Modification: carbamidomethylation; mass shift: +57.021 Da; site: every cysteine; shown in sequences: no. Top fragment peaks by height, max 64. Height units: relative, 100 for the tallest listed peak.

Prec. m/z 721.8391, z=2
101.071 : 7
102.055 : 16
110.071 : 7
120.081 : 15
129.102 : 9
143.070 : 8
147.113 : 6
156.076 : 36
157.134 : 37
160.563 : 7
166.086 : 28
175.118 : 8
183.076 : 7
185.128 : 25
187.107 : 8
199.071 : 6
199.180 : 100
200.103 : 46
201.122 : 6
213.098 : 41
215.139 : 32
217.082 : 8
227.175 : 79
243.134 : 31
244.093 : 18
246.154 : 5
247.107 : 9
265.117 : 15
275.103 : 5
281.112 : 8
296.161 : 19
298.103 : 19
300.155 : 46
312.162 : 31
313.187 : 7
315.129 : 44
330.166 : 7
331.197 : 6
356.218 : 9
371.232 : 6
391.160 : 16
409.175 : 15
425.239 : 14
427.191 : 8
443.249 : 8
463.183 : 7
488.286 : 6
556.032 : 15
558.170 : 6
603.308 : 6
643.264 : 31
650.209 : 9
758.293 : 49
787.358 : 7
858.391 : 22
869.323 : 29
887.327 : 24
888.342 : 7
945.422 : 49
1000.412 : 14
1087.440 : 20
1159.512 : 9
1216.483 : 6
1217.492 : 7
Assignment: LLESIEN[Deamidated]SEDVGH
Assignment confidence: almost certain, 99%
PTMs: deamidation on N7; Molecular formula: C60H95N15O26; Theoretical neutral mass: 1441.6573 Da; Error: +4.4 ppm; Bond coverage: 10 of 12; Species: Homo sapiens; Neutral mass: 1441.664 Da; Residues whose order the peaks leave open: S8-E9
Assignments:
E immonium	102.055
H immonium	110.071
y1	156.076
ES-H2O internal	199.071
a2	199.180
SI internal	201.122
y2	213.098
LE-CO internal	215.139
ES internal	217.082
b2	227.175
LE internal	243.134
y3	312.162
LES internal	330.166
b3	356.218
y4-H2O	409.175
b4-H2O	425.239
y4	427.191
b4	443.249
y6	643.264
y7	758.293
y8-H2O	869.323
y8	887.327
y9	1000.412
y10	1087.440
y11	1216.483
y11 13C	1217.492

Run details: The sample comes from Homo sapiens. Recorded for this sample: material: ejaculated spermatozoa. The fragments were produced by HCD.